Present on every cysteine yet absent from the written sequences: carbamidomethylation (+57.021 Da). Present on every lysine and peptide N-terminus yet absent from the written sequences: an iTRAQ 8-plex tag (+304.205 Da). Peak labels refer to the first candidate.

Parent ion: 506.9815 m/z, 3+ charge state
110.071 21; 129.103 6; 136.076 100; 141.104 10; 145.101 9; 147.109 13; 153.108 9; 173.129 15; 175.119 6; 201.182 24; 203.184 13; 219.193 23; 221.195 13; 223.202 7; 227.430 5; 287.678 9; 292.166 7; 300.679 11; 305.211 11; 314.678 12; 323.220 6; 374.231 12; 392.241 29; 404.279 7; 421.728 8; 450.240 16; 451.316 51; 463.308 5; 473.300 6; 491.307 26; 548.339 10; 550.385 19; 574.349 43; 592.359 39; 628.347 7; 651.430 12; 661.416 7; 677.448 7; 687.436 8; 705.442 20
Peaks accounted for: imm(Y) (136.076) | whole tag (305.211) | b1+ (392.241) | y1+ (451.316) | b2-H2O+ (473.300) | b2+ (491.307) | y2+ (550.385) | b3-H2O+ (574.349) | b3+ (592.359) | y3+ (651.430) | a4+ (677.448) | b4-H2O+ (687.436) | b4+ (705.442)
Interpretation: SVTLYTVK (99%)
PTMs: only the fixed ones | Elemental formula: C56[13C]14H119N15[15N]2O19 | Calculated monoisotopic mass: 1517.9279 Da | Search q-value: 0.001 | Neutral mass: 1517.923 Da | Order taken from the database: none

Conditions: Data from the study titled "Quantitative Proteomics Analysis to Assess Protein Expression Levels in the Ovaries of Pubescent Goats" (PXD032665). Species: Capra hircus. Recorded for this sample: strain: Anhui white goat; material: ovary; itraq mix: prepubertal and pubertal ovaries. The protease here was trypsin. The mass spectrometer used for acquisition was Q Exactive HF.